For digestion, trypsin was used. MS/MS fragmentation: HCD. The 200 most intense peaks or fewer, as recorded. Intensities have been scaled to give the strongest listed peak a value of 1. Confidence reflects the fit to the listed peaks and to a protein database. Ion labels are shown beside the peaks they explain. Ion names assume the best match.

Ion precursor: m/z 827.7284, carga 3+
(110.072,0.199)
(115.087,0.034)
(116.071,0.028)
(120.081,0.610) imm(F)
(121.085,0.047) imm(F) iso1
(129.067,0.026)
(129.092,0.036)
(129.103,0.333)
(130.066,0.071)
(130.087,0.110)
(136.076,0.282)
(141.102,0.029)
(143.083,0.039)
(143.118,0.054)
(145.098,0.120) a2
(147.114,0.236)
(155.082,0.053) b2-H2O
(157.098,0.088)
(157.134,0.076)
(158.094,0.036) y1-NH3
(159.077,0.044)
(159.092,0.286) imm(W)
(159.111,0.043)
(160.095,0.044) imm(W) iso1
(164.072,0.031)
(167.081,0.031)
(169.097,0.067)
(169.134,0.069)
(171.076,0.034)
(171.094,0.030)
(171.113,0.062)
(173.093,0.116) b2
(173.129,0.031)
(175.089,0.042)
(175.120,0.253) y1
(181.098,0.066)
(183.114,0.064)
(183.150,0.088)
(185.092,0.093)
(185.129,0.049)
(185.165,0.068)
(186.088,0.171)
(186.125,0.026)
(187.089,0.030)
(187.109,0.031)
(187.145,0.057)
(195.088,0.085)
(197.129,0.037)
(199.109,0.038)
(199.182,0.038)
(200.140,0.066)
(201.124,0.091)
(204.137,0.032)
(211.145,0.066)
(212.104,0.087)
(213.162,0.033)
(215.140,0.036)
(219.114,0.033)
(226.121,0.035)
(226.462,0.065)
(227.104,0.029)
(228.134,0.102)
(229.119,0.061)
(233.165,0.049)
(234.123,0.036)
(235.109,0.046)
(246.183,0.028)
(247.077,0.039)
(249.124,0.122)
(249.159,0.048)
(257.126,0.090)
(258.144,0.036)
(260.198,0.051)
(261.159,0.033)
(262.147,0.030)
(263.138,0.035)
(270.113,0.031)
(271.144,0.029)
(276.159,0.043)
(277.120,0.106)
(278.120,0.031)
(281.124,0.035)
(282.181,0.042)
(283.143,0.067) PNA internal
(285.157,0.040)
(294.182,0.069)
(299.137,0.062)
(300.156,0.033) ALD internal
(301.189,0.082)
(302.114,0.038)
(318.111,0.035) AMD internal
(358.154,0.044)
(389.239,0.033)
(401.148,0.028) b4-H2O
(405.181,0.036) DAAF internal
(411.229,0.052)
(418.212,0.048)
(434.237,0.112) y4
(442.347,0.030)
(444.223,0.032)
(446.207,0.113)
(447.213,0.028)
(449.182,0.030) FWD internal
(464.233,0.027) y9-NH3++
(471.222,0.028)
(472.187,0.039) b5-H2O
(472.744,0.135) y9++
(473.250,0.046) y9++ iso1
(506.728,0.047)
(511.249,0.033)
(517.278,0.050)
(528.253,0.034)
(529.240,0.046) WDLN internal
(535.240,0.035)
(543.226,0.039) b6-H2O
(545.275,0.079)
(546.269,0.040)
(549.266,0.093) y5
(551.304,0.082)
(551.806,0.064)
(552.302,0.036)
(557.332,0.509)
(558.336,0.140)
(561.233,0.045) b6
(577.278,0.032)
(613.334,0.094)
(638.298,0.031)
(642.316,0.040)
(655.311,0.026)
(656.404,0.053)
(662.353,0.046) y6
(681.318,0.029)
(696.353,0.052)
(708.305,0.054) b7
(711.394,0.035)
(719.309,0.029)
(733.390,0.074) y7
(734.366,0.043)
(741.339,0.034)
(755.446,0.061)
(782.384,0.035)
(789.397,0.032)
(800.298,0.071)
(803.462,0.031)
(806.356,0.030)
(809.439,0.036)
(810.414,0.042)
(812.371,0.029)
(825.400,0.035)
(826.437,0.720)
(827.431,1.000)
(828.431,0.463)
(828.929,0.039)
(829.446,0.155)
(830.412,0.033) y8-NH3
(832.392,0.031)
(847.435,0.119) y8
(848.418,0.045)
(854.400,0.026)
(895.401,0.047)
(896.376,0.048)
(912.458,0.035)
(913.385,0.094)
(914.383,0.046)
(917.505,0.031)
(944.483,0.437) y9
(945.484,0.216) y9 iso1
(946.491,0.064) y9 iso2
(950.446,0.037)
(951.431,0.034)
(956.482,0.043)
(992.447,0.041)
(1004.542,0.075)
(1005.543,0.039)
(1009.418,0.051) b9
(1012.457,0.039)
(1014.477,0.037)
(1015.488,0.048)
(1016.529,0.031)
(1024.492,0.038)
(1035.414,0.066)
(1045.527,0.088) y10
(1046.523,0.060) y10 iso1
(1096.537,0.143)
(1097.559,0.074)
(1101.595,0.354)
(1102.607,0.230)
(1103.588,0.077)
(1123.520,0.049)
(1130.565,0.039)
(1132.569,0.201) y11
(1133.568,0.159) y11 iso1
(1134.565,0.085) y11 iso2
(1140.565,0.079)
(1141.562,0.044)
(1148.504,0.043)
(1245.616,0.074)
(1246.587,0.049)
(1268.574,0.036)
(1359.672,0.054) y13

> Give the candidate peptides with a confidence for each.
* TAMDAAFWDLNISTPNALDSTAR	firm